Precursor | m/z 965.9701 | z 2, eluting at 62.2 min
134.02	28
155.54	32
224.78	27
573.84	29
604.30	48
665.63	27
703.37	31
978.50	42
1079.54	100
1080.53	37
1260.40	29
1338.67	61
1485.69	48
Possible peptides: {"VVSC[+57.0215]FSTATGFAVGSVEGR": 0.90}
Mods: carbamidomethylation on C4 | Formula: C83H131N23O28S | Calculated monoisotopic mass: 1929.9255 Da | Protein match: WD40 repeat protein poxJ (ASPBRDRAFT_121699, A0A1L9UQT5) | Position in protein: 213-231 | Protein's organism: Aspergillus brasiliensis | Observed mass: 1929.926 Da | Stretches of unproven order: V1-F5, S6-A8, G10-A12, G14-R19
Marked peaks: 604.30 is y6, 703.37 is y7, 978.50 is y10, 1079.54 is y11, 1338.67 is y14

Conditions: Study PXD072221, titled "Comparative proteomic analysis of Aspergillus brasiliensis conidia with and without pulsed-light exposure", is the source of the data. The sample material stems from Aspergillus brasiliensis CBS 101740. Experimental condition: strain: CBS 101740; material: conidia; treatment: untreated control; dose: 0 J/cm2. Proteins were proteolysed with trypsin. What were the spectra measured on? Q Exactive HF.